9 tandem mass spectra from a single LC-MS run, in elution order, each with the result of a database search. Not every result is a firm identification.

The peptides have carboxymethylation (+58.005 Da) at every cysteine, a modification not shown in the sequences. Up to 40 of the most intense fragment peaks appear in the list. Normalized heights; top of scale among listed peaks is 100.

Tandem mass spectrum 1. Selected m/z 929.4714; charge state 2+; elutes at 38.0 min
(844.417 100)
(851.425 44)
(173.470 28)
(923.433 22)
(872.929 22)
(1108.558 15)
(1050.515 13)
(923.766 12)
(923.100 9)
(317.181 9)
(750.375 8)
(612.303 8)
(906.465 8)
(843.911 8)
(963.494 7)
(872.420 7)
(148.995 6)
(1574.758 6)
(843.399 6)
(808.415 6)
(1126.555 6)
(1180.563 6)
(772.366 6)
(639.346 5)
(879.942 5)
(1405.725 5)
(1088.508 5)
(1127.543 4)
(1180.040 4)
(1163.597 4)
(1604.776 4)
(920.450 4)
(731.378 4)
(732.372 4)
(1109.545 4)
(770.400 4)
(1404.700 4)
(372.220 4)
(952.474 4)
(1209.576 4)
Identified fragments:
mz,ion
372.220,y4
639.346,y7
906.465,y10
963.494,y11
1050.515,y12
1163.597,y13
1404.700,y16
731.378,y17²⁺
1574.758,y18
844.417,y19²⁺
872.929,y20²⁺
808.415,b9
952.474,b11
920.450,prec-H2O²⁺
Best candidate: IGP[+15.9949]P[+15.9949]GPSGISGPP[+15.9949]GPP[+15.9949]GPAGK
Assignment confidence: 0.65
Other candidates: n/a

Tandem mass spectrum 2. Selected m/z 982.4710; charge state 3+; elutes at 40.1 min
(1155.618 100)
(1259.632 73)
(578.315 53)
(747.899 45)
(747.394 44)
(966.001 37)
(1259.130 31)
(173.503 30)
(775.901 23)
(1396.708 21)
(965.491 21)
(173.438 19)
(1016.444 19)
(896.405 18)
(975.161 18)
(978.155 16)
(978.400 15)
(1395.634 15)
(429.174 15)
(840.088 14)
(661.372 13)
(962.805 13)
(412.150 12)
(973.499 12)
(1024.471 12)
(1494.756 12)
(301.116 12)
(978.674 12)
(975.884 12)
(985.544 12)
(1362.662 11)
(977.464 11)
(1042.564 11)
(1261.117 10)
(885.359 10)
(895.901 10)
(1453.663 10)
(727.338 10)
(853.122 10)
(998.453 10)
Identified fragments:
mz,ion
661.372,y7
985.544,y11
1042.564,y12
1155.618,y13
578.315,y13²⁺
1396.708,y16
747.394,y17²⁺
775.901,y18²⁺
973.499,y22²⁺
1259.130,y28²⁺
301.116,b4
429.174,b5
1395.634,b15
895.901,b20²⁺
412.150,b5-NH3
747.899,y17²⁺+i
896.405,b20²⁺+i
1259.632,y28²⁺+i
Best candidate: GDAGQP[+15.9949]GEKGSP[+15.9949]GPQGPP[+15.9949]GAP[+15.9949]GPGGISGITGAR
Assignment confidence: 0.35
Other candidates: n/a

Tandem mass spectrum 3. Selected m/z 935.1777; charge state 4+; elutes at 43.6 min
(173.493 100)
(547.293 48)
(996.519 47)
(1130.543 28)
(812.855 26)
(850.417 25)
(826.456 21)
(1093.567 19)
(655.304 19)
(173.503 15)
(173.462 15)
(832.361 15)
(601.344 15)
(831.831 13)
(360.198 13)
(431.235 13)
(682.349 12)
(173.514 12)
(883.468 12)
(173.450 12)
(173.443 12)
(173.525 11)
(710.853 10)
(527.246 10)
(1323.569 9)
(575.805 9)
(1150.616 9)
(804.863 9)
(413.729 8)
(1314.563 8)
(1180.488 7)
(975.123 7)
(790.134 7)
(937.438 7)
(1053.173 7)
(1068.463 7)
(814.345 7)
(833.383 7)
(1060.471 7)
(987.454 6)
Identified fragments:
mz,ion
360.198,y3
431.235,y4
601.344,y6
826.456,y8
413.729,y8²⁺
883.468,y9
996.519,y10
1093.567,y11
547.293,y11²⁺
1150.616,y12
575.805,y12²⁺
527.246,b6
655.304,b7
937.438,b11
1314.563,b29-NH3²⁺
Best candidate: AGDP[+15.9949]GLQGPAGP[+15.9949]P[+15.9949]GEKGEP[+15.9949]GEDGPSGPDGPP[+15.9949]GPQGLAGQR
Assignment confidence: 0.10
Other candidates: AGDP[+15.9949]GLQGPAGPP[+15.9949]GEKGEP[+15.9949]GEDGPSGP[+15.9949]DGPP[+15.9949]GPQGLAGQR (prob. 0.10); AGDP[+15.9949]GLQGPAGPP[+15.9949]GEKGEP[+15.9949]GEDGP[+15.9949]SGPDGPP[+15.9949]GPQGLAGQR (prob. 0.10)
The peaks do not settle the modification site.

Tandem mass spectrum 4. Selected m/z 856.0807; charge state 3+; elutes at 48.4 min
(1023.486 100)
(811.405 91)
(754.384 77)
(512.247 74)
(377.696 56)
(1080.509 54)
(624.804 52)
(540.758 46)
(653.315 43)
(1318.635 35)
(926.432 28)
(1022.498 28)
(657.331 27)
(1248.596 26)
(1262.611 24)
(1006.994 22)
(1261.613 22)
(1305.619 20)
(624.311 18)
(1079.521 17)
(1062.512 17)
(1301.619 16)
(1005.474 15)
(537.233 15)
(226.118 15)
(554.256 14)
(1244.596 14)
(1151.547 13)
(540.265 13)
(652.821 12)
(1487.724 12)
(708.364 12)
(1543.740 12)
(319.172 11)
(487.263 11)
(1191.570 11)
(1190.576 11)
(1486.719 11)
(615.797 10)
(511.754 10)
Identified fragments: none
Best candidate: no confident match

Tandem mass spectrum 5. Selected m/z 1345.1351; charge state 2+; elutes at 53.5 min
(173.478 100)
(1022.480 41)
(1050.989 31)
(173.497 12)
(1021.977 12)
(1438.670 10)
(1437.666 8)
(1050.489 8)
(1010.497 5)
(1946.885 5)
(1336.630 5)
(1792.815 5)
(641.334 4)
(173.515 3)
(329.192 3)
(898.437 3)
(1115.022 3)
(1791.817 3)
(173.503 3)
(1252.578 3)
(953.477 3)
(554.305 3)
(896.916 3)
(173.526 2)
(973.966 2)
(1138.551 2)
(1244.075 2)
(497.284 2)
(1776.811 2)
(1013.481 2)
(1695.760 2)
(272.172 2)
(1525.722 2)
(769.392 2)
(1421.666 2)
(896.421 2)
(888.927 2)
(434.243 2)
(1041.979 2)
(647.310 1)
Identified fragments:
mz,ion
272.172,y2
329.192,y3
497.284,y5
554.305,y6
641.334,y7
769.392,y9
953.477,y11
1010.497,y12
1138.551,y13
1437.666,y16
1791.817,y20
896.421,y20²⁺
1021.977,y23²⁺
1050.489,y24²⁺
647.310,b7
898.437,b10
1041.979,y24-NH3²⁺
896.916,y20²⁺+i
1438.670,y16+i
1792.815,y20+i
Best candidate: GFSGLQGPPGPP[+15.9949]GSP[+15.9949]GEQGPSGASGPAGPR
Assignment confidence: 0.35
Other candidates: n/a

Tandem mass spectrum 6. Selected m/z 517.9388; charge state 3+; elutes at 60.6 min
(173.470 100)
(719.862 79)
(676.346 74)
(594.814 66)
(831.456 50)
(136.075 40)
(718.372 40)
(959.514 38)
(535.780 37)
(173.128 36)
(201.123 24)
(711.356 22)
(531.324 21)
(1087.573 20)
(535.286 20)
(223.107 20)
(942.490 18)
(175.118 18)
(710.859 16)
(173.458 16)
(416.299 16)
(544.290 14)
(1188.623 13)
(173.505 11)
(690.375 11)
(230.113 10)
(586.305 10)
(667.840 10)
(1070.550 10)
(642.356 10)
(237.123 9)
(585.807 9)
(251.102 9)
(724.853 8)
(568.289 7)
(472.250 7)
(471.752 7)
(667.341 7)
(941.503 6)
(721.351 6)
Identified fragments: none
Best candidate: no peptide assigned

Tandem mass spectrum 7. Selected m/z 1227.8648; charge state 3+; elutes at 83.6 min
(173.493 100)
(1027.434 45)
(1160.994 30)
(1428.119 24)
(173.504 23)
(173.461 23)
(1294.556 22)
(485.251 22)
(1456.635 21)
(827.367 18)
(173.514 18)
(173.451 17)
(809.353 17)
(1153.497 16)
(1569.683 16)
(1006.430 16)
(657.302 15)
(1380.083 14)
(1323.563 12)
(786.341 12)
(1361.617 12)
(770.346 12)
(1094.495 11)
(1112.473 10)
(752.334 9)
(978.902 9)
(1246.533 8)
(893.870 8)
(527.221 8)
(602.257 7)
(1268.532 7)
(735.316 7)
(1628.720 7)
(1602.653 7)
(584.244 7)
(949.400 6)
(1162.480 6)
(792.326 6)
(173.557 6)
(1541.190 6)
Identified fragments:
mz,ion
485.251,y3
657.302,y5
786.341,y6
949.400,y7
1006.430,y8
1153.497,y9
1268.532,y10
1602.653,y14
893.870,y16²⁺
978.902,y18²⁺
1027.434,y19²⁺
1112.473,y21²⁺
1160.994,y22²⁺
1294.556,y25²⁺
1428.119,y28²⁺
1456.635,y29²⁺
602.257,b7
770.346,b9
827.367,b10
1094.495,b13
1361.617,b16
1628.720,b19
527.221,b6-H2O
584.244,b7-H2O
752.334,b9-H2O
809.353,b10-H2O
Best candidate: GSQGSQGPAGP[+15.9949]PGPP[+15.9949]GPP[+15.9949]GPP[+15.9949]GPSGGGYDFGYEGDFYR
Assignment confidence: 0.20
Other candidates: GSQGSQGPAGPP[+15.9949]GP[+15.9949]PGPP[+15.9949]GPP[+15.9949]GPSGGGYDFGYEGDFYR (prob. 0.20)
The peaks do not settle the modification site.

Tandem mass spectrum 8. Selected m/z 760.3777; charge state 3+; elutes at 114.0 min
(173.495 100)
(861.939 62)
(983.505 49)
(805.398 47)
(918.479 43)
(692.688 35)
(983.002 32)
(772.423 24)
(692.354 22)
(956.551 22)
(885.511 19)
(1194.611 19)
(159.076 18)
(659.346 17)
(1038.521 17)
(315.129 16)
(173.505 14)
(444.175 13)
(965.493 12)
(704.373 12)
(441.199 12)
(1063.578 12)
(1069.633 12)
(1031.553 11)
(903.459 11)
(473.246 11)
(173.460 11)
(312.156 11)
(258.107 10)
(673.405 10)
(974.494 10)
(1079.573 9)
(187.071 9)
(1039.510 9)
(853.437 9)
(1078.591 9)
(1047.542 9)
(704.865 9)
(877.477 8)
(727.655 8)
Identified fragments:
mz,ion
673.405,y5
903.459,y7
1031.553,y8
1194.611,y9
704.373,y11²⁺
805.398,y13²⁺
861.939,y14²⁺
918.479,y15²⁺
983.002,y16²⁺
187.071,b2
315.129,b3
444.175,b4
853.437,y14-NH3²⁺
974.494,y16-NH3²⁺
1038.521,y17-NH3²⁺
159.076,a2
258.107,QE internal
983.505,y16²⁺+i
Best candidate: N[+0.9840]AQEILSDNVYKDDLNWLK
Assignment confidence: 0.98
Other candidates: n/a
Mods: deamidation on N1
Chemical formula: C101H155N25O35
Mass error: -0.2 ppm
Cleavages seen: 10 of 18

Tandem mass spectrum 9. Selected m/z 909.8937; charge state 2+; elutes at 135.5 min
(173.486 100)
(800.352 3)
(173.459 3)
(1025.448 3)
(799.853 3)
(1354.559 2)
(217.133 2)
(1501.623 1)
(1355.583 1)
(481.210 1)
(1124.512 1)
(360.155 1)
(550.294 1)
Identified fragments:
mz,ion
550.294,y4
1025.448,y7
1124.512,y8
1354.559,y10
1501.623,y11
799.853,y12²⁺
800.352,y12²⁺+i
Best candidate: GYPFN[+0.9840]DVCQWFIDR
Assignment confidence: 0.90
Other candidates: n/a
Mods: deamidation on N5
Chemical formula: C84H111N19O25S
Mass error: +0.5 ppm
Cleavages seen: 6 of 13

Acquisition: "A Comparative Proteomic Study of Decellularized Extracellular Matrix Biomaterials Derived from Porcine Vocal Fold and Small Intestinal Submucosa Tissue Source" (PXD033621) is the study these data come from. Derived from Sus scrofa. Recorded for this sample: material: vocal fold; treatment: decellularized. Digestion of the proteins employed trypsin. Which instrument? Orbitrap Fusion.